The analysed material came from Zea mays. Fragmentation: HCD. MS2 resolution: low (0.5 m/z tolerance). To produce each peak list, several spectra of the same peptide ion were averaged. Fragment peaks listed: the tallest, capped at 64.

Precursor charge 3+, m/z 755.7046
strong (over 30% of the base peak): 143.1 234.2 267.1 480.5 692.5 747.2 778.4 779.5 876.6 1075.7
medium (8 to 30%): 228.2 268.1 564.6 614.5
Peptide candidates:
  HEPEGIDEAAAAAAGPSTSGLVSK | uncertain
Fragment matches:
mz,ion
234.2,y2
267.1,b2
564.6,y13-H2O(2+)
778.4,y8 or b7